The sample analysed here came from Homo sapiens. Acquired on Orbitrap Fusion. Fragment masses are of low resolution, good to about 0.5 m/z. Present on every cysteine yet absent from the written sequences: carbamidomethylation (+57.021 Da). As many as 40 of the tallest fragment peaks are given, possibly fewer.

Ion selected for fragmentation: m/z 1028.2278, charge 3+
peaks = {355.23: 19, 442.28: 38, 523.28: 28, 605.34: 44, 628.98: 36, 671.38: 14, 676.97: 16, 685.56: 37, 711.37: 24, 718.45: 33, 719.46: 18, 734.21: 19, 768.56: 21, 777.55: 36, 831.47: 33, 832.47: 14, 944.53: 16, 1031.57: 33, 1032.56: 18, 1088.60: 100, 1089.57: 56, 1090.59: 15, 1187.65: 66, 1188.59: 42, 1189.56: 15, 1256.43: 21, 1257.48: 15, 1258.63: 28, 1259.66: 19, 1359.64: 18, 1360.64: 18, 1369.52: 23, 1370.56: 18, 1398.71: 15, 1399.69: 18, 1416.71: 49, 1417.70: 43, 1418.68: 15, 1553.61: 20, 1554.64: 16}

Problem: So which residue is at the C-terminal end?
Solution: K, lysine.

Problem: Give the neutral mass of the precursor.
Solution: 3081.662 Da; that is (m/z − 1.00728) times 3.

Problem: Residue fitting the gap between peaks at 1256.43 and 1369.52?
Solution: The residue matching the gap of 113.09 is leucine or isoleucine (L/I), residue mass 113.08.

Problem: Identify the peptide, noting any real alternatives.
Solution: K(+8)SEAVGMSNQTDLLALGTAVGSILLYSTVK(+8) [99%]

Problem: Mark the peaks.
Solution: 355.23 -> y3+, 442.28 -> y4+, 523.28 -> b5+, 605.34 -> y5+, 628.98 -> b12++, 685.56 -> b13++, 711.37 -> b7+, 718.45 -> y6+, 719.46 -> y6+ isotope, 768.56 -> b15-H2O++, 777.55 -> b15++, 831.47 -> y7+, 832.47 -> y7+ isotope, 944.53 -> y8+, 1031.57 -> y9+, 1032.56 -> y9+ isotope, 1088.60 -> y10+, 1089.57 -> y10+ isotope, 1187.65 -> y11+, 1188.59 -> y11+ isotope, 1256.43 -> b12+, 1257.48 -> b12+ isotope, 1258.63 -> y12+, 1259.66 -> y12+ isotope, 1359.64 -> y13+, 1360.64 -> y13+ isotope, 1369.52 -> b13+, 1370.56 -> b13+ isotope, 1398.71 -> y14-H2O+, 1399.69 -> y14-NH3+, 1416.71 -> y14+, 1417.70 -> y14+ isotope, 1553.61 -> b15+, 1554.64 -> b15+ isotope

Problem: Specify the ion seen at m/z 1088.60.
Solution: m/z 1088.60 is due to y10+, that is, the last 10 residues (GSILLYSTVK), charge 1+.